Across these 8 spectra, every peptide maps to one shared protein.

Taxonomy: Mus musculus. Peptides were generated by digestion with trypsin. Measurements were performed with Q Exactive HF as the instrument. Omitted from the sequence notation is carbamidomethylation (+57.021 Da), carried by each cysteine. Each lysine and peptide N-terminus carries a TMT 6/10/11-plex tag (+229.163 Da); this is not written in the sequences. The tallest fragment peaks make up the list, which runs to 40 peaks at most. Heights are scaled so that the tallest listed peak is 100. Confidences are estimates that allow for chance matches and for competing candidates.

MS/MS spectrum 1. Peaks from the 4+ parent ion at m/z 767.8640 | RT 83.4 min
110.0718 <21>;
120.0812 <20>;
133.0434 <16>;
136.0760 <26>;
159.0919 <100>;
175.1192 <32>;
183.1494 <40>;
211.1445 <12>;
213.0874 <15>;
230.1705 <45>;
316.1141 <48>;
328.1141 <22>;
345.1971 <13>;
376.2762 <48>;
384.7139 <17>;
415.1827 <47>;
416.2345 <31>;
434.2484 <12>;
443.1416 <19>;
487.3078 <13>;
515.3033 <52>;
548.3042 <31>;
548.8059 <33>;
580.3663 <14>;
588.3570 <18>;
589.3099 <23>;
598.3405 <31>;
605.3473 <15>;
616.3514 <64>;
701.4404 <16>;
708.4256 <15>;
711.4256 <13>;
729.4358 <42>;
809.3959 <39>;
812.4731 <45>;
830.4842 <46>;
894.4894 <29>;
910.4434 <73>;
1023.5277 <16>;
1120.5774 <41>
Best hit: DAVTLTWCEPDDDGGSPITGYWVER
Probability correct: 99%
Identified fragments: imm(C(cam)) 133.0434, imm(Y) 136.0760, imm(W) 159.0919, y1 175.1192, internal PI-CO 183.1494, internal PI 211.1445, internal PD 213.0874, cleaved tag 230.1705, internal PDD 328.1141, b1 345.1971, b2 416.2345, internal PDDD 443.1416, a3 487.3078, b3 515.3033, a4 588.3570, y4 589.3099, b4-H2O 598.3405, b4 616.3514, a5 701.4404, b5-H2O 711.4256, b5 729.4358, y6 809.3959, b6-H2O 812.4731, b6 830.4842, y7 910.4434, y8 1023.5277, y9 1120.5774

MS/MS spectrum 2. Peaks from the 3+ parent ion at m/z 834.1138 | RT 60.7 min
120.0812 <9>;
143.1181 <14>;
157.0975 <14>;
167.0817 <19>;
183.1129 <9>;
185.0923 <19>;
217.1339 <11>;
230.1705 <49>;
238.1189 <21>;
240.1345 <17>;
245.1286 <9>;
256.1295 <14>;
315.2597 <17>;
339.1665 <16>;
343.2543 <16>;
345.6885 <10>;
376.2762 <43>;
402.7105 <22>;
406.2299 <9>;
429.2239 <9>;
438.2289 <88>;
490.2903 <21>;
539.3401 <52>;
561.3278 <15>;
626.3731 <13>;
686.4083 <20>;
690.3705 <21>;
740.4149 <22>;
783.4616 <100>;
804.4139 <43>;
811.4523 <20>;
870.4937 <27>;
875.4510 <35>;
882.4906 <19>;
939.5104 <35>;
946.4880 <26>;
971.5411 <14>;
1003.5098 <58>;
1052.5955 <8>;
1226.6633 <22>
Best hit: IM[Oxidation]AENAAGISAPSATSPFYK
Probability correct: 99%
Identified fragments: imm(F) 120.0812, internal PS-CO 157.0975, internal PS-H2O 167.0817, internal PS 185.0923, internal PF-CO 217.1339, cleaved tag 230.1705, internal SAP-H2O 238.1189, internal PF 245.1286, internal SAP 256.1295, a1 315.2597, b1 343.2543, y1 376.2762, b2 490.2903, y2 539.3401, b3 561.3278, b4-CH4SO 626.3731, y3 686.4083, b4 690.3705, b5-CH4SO 740.4149, y4 783.4616, b5 804.4139, b6-CH4SO 811.4523, y5 870.4937, b6 875.4510, b7-CH4SO 882.4906, b8-CH4SO 939.5104, b7 946.4880, y6 971.5411, b8 1003.5098, b9-CH4SO 1052.5955, y9 1226.6633

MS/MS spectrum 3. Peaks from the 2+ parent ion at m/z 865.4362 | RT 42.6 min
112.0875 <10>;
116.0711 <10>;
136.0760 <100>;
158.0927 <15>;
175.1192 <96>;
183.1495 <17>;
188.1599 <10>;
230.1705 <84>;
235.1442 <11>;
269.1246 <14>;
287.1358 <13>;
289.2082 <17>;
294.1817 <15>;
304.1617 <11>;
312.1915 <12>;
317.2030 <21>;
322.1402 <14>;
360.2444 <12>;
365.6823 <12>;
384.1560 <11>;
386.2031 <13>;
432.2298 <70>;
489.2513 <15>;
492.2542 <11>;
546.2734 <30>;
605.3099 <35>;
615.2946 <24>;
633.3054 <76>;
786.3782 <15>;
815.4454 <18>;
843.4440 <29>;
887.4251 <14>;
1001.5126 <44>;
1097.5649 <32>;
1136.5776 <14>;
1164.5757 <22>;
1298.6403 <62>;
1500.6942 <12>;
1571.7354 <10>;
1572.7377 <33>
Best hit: SDGGSPITGYYVER
Probability correct: 99%
Identified fragments: imm(R-NH3) 112.0875, imm(Y) 136.0760, y1-NH3 158.0927, y1 175.1192, cleaved tag 230.1705, y2-NH3 287.1358, a1 289.2082, internal PIT-H2O 294.1817, y2 304.1617, internal PIT 312.1915, b1 317.2030, internal TGY 322.1402, internal GYY 384.1560, y3-NH3 386.2031, b2 432.2298, b3 489.2513, b4 546.2734, a5 605.3099, b5-H2O 615.2946, b5 633.3054, y6 786.3782, a7 815.4454, b7 843.4440, y7 887.4251, b9 1001.5126, y9 1097.5649, a10 1136.5776, b10 1164.5757, y12 1298.6403

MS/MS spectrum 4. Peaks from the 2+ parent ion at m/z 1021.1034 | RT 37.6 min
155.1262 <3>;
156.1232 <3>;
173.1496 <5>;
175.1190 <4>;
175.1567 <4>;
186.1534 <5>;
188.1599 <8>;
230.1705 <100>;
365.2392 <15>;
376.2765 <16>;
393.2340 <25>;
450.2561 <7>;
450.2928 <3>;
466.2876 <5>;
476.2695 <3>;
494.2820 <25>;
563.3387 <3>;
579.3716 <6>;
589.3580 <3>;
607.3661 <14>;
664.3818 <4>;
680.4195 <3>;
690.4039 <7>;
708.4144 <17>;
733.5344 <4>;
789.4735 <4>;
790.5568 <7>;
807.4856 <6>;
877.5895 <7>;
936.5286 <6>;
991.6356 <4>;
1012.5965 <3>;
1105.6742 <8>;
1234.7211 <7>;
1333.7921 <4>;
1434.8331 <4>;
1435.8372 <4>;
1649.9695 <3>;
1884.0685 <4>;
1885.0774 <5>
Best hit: YTLTVENNSGKK
Probability correct: 99%
Identified fragments: cleaved tag 230.1705, a1 365.2392, y1 376.2765, b1 393.2340, a2 466.2876, b2-H2O 476.2695, b2 494.2820, a3 579.3716, b3-H2O 589.3580, b3 607.3661, a4 680.4195, b4-H2O 690.4039, b4 708.4144, y2 733.5344, b5-H2O 789.4735, y3 790.5568, b5 807.4856, y4 877.5895, b6 936.5286, y5 991.6356, p-NH3++ 1012.5965, y6 1105.6742, y7 1234.7211, y8 1333.7921, y9 1434.8331, y9 M+1 1435.8372

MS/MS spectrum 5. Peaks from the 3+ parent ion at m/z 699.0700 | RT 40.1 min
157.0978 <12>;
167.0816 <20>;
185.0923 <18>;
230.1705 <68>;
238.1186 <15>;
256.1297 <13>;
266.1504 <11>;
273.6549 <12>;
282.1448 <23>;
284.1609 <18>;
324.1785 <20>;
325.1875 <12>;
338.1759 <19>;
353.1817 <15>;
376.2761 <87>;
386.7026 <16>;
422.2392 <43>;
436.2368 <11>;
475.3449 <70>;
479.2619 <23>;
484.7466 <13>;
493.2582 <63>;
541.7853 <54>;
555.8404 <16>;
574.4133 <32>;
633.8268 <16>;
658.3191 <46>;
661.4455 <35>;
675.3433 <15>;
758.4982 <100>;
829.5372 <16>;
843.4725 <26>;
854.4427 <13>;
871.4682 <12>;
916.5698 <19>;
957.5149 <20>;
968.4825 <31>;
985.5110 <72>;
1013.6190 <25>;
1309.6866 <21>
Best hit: CREPVNPPSAPSVVK
Probability correct: 90%
Identified fragments: internal PS-CO 157.0978, internal PS-H2O 167.0816, internal PS 185.0923, cleaved tag 230.1705, internal PSA-H2O 238.1186, internal PSA 256.1297, internal PSV-H2O 266.1504, b2++ 273.6549, internal PPS 282.1448, internal PSV 284.1609, b3++ 338.1759, internal PPSA 353.1817, y1 376.2761, b4++ 386.7026, b5++ 436.2368, y2 475.3449, b6-NH3++ 484.7466, b6++ 493.2582, b7++ 541.7853, y9++ 555.8404, y3 574.4133, b9++ 633.8268, b3-NH3 658.3191, y4 661.4455, b3 675.3433, y5 758.4982, y6 829.5372, a5 843.4725, b5-NH3 854.4427, b5 871.4682, y7 916.5698, a6 957.5149, b6-NH3 968.4825, b6 985.5110, y8 1013.6190

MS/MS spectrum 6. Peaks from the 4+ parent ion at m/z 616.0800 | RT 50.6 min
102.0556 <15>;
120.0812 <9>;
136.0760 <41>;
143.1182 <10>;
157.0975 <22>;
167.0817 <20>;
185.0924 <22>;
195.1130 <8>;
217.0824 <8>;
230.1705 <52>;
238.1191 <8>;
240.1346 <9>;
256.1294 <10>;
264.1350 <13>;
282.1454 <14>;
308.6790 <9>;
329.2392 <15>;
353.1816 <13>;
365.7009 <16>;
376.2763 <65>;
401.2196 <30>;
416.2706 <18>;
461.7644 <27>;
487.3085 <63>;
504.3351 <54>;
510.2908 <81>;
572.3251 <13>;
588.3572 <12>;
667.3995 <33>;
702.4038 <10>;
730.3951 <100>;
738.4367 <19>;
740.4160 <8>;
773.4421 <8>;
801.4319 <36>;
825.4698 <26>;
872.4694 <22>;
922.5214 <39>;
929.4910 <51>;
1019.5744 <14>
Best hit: VSAENAAGLSEPSPPSAYQK
Probability correct: 99%
Identified fragments: imm(E) 102.0556, imm(Y) 136.0760, internal PS-CO 157.0975, internal PS-H2O 167.0817, internal PS 185.0924, internal PP 195.1130, internal SE 217.0824, cleaved tag 230.1705, internal PSA-H2O 238.1191, internal PSA 256.1294, internal PSP-H2O 264.1350, internal PSP 282.1454, b1 329.2392, internal PPSA 353.1816, y1 376.2763, b2 416.2706, y6++ 461.7644, b3 487.3085, y2 504.3351, y7++ 510.2908, y3 667.3995, a5 702.4038, b5 730.3951, y4 738.4367, a6 773.4421, b6 801.4319, y5 825.4698, b7 872.4694, y6 922.5214, b8 929.4910, y7 1019.5744

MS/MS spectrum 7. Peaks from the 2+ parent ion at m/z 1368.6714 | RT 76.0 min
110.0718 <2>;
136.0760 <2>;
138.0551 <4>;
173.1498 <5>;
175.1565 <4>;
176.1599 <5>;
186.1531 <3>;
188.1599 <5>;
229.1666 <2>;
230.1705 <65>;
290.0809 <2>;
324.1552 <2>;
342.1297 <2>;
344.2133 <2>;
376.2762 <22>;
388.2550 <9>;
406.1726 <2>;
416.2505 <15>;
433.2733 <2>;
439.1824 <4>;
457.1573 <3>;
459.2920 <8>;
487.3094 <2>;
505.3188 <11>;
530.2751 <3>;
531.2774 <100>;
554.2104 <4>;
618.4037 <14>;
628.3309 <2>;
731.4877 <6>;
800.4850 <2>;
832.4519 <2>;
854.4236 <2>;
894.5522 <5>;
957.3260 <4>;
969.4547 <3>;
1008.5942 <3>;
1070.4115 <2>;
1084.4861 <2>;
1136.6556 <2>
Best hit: WDPPEDDGGCEIQNYILEK
Probability correct: 99%
Identified fragments: imm(Y) 136.0760, cleaved tag 230.1705, internal CE 290.0809, internal PPE 324.1552, internal PED 342.1297, y1 376.2762, a1 388.2550, internal QNY 406.1726, b1 416.2505, internal DPPE 439.1824, internal PEDD 457.1573, y2-H2O 487.3094, y2 505.3188, b2 531.2774, internal PPEDD 554.2104, y3 618.4037, b3 628.3309, y4 731.4877, b5 854.4236, y5 894.5522, b6 969.4547, y6 1008.5942, b7 1084.4861, y7 1136.6556

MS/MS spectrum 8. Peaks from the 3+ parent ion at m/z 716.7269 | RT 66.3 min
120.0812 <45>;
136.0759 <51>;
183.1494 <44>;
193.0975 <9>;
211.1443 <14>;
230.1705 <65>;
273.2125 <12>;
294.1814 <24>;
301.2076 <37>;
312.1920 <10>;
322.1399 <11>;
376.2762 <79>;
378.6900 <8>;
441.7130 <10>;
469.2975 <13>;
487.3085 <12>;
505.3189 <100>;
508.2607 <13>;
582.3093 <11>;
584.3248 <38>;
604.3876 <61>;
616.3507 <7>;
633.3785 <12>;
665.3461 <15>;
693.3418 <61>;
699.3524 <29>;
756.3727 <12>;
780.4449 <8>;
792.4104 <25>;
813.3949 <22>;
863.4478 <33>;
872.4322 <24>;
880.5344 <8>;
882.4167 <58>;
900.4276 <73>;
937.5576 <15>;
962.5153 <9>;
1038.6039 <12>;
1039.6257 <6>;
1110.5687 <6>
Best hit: APADDGGSPITGYLVEK
Probability correct: 99%
Identified fragments: imm(Y) 136.0759, internal PI-CO 183.1494, internal PI 211.1443, cleaved tag 230.1705, a1 273.2125, y3-NH3++ 294.1814, b1 301.2076, internal PIT 312.1920, internal TGY 322.1399, y1 376.2762, b3 469.2975, y2-H2O 487.3085, y2 505.3189, b4 584.3248, y3 604.3876, b5 699.3524, b6 756.3727, b7 813.3949, a8 872.4322, y5 880.5344, b8-H2O 882.4167, b8 900.4276, y6 937.5576, y7 1038.6039, b10 1110.5687
Probable second peptide in the scan: YDGQVAVFGSDFQEK, 3+, precursor 716.71. Ions: b2 508.2607, y3 633.3785, b4 693.3418, y4 780.4449, b5 792.4104, b6 863.4478, b7 962.5153

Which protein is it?
Titin (Ttn, A2ASS6).